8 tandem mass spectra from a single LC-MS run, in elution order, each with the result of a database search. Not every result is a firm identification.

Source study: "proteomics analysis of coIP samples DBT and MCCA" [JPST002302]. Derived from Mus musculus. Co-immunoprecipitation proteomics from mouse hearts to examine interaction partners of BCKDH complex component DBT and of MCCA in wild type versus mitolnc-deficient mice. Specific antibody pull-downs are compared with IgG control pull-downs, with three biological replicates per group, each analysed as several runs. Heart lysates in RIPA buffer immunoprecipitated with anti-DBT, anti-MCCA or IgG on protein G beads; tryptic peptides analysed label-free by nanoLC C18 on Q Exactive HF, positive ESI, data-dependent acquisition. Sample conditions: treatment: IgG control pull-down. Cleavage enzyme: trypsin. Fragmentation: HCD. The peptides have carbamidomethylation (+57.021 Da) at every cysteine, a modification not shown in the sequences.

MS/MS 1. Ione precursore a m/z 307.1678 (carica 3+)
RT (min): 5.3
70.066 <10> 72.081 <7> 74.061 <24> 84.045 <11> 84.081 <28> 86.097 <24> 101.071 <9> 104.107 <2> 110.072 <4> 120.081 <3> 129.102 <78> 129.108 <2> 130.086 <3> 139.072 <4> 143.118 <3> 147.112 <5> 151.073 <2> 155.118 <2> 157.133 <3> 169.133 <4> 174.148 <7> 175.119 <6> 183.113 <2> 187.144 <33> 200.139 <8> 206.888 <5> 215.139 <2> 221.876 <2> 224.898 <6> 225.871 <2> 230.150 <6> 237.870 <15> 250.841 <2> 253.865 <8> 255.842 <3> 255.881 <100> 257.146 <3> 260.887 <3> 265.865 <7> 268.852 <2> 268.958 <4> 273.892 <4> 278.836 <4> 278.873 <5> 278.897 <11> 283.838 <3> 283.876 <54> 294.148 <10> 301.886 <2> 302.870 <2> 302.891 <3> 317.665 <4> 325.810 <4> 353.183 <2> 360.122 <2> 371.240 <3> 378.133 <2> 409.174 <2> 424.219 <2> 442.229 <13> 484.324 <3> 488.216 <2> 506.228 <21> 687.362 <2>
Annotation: 70.066 is Imm-P, 74.061 is y1++, 84.081 is Imm-K-NH3, 86.097 is Imm-L/I, 129.102 is y1-H2O, 130.086 is y1-NH3, 147.112 is y1, 187.144 is a2, 215.139 is b2, 230.150 is y2-CH4SO, 294.148 is y2, 317.665 is y5++, 353.183 is y6++, 360.122 is int PN(+0.98)M(+15.99), 409.174 is y3, 442.229 is y4-CH4SO, 488.216 is y4-H2O, 506.228 is y4
Hits:
#1 TLAKPN(+0.98)M(+15.99)K (prob. 85%)
Precursor error: -3.1 ppm
Bonds covered: 6 of 7
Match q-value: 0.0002
Source protein: Trifunctional enzyme subunit beta, mitochondrial (Hadhb, Q99JY0)
Species: Mus musculus

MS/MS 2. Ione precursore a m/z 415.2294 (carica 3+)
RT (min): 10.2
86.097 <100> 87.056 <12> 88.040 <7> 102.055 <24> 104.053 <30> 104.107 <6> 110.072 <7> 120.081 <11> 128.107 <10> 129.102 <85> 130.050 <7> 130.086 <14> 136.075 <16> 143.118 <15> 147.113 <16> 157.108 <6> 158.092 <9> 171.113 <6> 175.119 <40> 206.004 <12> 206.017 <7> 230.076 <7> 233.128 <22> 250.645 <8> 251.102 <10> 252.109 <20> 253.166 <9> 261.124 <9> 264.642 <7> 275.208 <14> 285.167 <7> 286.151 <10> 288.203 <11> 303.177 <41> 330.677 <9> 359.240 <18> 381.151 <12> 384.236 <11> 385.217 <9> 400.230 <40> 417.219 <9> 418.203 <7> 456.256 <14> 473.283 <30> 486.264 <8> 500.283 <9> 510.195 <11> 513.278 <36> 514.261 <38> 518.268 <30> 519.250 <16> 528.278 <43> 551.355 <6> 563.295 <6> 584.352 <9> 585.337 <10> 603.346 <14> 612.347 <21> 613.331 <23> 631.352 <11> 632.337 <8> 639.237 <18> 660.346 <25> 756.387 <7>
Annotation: 86.097 is Imm-L/I, 102.055 is Imm-E, 157.108 is y1-H2O, 158.092 is y1-NH3, 175.119 is y1, 285.167 is b2, 286.151 is y2-NH3, 303.177 is y2, 384.236 is b3, 418.203 is y3, 513.278 is b4, 519.250 is y4, 584.352 is a5, 612.347 is b5, 632.337 is y5
Hits:
#1 RQVEVLTN(+0.98)QR (prob. 90%)
Precursor error: -1.3 ppm
Bonds covered: 8 of 9
Source protein: Desmin (Des, P31001)
Species: Mus musculus

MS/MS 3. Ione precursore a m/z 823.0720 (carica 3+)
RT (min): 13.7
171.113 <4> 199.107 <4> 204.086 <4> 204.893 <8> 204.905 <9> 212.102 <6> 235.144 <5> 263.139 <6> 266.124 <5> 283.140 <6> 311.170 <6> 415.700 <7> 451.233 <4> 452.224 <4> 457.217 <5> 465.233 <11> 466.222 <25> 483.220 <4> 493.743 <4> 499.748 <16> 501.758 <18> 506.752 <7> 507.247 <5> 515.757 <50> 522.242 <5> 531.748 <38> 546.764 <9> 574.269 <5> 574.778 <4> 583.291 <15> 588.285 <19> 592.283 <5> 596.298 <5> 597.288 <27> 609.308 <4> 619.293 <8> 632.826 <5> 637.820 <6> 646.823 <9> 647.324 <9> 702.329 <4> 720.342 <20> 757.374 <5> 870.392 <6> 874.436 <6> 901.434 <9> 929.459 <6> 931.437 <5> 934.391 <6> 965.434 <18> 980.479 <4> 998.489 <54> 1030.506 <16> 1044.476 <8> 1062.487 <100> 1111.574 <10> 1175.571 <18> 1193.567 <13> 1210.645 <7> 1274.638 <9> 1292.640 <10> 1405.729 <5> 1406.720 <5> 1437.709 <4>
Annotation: no ion series assigned
Hits: unassigned

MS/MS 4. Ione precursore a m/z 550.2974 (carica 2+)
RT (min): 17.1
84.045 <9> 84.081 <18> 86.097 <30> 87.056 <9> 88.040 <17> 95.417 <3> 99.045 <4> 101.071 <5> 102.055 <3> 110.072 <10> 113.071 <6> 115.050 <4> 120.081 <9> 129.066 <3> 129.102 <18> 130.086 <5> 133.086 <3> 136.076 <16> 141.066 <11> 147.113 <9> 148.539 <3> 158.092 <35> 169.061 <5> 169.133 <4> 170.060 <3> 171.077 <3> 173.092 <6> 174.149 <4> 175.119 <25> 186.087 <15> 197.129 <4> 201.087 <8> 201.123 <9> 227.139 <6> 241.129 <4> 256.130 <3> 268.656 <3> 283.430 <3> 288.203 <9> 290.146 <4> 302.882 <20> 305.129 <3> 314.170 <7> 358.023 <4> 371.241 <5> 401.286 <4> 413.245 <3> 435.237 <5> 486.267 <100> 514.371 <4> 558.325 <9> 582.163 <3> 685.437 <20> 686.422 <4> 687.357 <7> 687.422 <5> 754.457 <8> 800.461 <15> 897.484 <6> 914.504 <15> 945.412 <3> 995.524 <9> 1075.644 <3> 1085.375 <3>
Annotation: 86.097 is Imm-L/I, 87.056 is a1, 158.092 is a2, 169.061 is b2-NH3, 175.119 is y1, 186.087 is b2, 288.203 is y2, 401.286 is y3, 514.371 is y4, 685.437 is y6, 800.461 is y7, 897.484 is y8-NH3, 914.504 is y8
Hits:
#1 NANN(+0.98)GNLLLR (prob. 98%)
Precursor error: +1.9 ppm
Bonds covered: 7 of 9
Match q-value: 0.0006
Source protein: Lupus La protein homolog (Ssb, P32067)
Species: Mus musculus

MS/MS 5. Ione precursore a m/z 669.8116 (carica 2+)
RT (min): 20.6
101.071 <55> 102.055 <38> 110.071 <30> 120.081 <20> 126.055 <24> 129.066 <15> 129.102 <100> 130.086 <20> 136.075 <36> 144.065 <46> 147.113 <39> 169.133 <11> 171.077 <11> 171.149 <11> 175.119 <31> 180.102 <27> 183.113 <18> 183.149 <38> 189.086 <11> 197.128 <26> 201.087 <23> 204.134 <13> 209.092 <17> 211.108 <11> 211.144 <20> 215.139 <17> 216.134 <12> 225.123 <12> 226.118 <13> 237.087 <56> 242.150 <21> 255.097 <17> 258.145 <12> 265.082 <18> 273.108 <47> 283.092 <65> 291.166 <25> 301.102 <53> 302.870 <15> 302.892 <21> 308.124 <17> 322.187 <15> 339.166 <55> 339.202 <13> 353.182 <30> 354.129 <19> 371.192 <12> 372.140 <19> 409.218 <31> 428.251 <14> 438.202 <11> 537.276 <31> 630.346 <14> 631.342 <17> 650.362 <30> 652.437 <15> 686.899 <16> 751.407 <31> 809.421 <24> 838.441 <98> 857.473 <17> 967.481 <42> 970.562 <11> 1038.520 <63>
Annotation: 101.071 is Imm-Q, 102.055 is Imm-E, 120.081 is Imm-F, 144.065 is a1, 175.119 is y1, 273.108 is a2, 283.092 is b2-H2O, 301.102 is b2, 322.187 is y2, 354.129 is b3-H2O, 372.140 is b3, 409.218 is y3, 537.276 is y4, 650.362 is y5, 751.407 is y6, 838.441 is y7, 967.481 is y8, 1038.520 is y9
Hits:
#1 (+42.01)-EEAESTLQSFR (prob. 65%)

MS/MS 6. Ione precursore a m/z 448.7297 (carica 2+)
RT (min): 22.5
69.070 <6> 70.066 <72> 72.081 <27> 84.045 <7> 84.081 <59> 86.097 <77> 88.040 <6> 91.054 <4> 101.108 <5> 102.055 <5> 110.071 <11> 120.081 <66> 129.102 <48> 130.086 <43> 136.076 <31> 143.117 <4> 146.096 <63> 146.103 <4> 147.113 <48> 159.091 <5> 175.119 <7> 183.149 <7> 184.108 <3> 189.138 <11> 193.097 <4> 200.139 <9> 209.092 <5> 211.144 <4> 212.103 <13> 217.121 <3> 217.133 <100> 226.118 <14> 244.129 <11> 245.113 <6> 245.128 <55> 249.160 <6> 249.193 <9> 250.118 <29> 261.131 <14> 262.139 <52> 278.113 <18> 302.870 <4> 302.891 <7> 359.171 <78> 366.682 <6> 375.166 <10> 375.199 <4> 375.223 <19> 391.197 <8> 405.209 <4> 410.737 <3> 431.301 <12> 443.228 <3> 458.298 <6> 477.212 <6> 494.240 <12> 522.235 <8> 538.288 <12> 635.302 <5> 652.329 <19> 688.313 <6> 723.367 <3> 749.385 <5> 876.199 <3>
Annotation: 84.081 is Imm-K-NH3, 86.097 is Imm-L/I, 88.040 is Imm-D, 101.108 is Imm-K, 120.081 is Imm-F, 129.102 is y1-H2O, 130.086 is y1-NH3, 136.076 is Imm-Y, 146.096 is a1, 147.113 is y1, 217.133 is a2, 244.129 is y2-H2O, 245.113 is y2-NH3, 245.128 is b2, 250.118 is int NY-CO, 261.131 is y4-NH3++, 262.139 is y2, 278.113 is int NY, 359.171 is b3, 375.223 is y3, 391.197 is int NYI, 494.240 is a4, 522.235 is b4, 538.288 is y4, 635.302 is y5-NH3, 652.329 is y5, 723.367 is y6
Hits:
#1 (+26.02)-FANYIDK (prob. 90%)
Precursor error: +1.0 ppm
Bonds covered: 6 of 6
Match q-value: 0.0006
Source protein: Vimentin (Vim, P20152)
Species: Mus musculus

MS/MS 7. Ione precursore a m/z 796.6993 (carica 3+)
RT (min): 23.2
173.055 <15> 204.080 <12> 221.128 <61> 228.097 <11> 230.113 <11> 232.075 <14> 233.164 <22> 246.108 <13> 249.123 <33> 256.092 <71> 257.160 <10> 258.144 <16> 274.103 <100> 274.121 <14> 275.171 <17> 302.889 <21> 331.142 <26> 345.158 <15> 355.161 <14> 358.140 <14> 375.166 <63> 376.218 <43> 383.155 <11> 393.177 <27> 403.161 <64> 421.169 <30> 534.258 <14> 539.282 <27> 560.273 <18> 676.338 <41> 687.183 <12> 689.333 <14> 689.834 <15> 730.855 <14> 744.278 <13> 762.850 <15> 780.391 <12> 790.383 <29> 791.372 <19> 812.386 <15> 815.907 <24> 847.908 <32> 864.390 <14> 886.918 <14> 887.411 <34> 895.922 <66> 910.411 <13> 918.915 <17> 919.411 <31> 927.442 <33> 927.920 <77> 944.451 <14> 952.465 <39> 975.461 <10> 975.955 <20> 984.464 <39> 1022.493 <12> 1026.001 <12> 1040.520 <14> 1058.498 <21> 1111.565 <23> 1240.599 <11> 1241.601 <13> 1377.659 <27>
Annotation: no ion series assigned
Hits: unassigned

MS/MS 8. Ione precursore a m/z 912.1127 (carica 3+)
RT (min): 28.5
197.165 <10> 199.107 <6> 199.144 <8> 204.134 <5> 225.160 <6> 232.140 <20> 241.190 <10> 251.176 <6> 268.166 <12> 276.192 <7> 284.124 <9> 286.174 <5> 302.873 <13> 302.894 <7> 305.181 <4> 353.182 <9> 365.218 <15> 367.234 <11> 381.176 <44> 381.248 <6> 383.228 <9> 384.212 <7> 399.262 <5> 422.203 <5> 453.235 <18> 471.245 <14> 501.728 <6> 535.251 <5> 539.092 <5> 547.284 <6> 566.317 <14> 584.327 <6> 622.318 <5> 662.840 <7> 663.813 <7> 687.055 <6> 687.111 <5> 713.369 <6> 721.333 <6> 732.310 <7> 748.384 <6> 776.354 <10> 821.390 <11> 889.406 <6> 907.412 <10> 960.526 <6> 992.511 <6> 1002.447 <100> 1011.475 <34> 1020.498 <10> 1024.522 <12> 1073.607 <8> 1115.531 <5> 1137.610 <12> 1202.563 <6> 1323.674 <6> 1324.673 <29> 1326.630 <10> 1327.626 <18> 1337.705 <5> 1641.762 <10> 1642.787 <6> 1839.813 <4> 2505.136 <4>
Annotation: 232.140 is y2, 241.190 is a2, 251.176 is b2-H2O, 284.124 is int PGE, 381.176 is int EPPG, 384.212 is b3, 453.235 is b4-H2O, 471.245 is b4, 501.728 is y9++, 535.251 is int PPGEPG, 547.284 is y5, 566.317 is b5-H2O, 584.327 is b5, 713.369 is b6, 776.354 is y7, 821.390 is y16++, 1002.447 is y9, 1011.475 is y20++, 1115.531 is y10, 1202.563 is y11, 1641.762 is y16
Hits:
#1 (+42.01)-LLDSLEPPGEPGPSTSIPENDTVDGR (prob. 40%)